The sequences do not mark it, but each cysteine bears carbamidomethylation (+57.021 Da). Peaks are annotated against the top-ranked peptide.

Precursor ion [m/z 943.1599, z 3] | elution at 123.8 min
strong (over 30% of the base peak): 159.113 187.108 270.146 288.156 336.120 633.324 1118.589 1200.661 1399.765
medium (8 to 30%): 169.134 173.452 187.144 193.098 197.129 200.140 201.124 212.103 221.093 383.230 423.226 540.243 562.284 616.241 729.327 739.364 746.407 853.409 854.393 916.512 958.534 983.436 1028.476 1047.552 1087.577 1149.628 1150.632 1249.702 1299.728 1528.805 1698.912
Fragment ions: y5 = 562.284, y6 = 633.324, y7 = 746.407, y9 = 916.512, y10 = 1047.552, y11 = 1118.589, y14 = 1399.765, y15 = 1528.805, y17 = 1698.912, b2 = 187.108, b3 = 288.156, b3-H2O = 270.146, b4-H2O = 383.230, a2 = 159.113, int(VT) = 201.124, int(PN) = 212.103, int(PNSEGM) = 616.241
Peptide call: SVTIPNSEGMIGIEPAIAMGLIAGDDKK
Posterior probability: 90%
Modifications: none | Monoisotopic mass: 2826.4507 Da | Backbone bonds with an ion: 11 of 27 | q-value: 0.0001 | Residues the ladder does not order: S1-V2, I4-I11, G12-I13, P15-I17, G20-L21, G24-K28

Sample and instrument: The sample was prepared from Fusobacterium nucleatum subsp. nucleatum ATCC 23726. The sample: strain: ATCC 23726; material: cells; genome: NZ_CP028109.1. The proteins were cleaved with trypsin. Instrument: Orbitrap Fusion; fragmentation: HCD.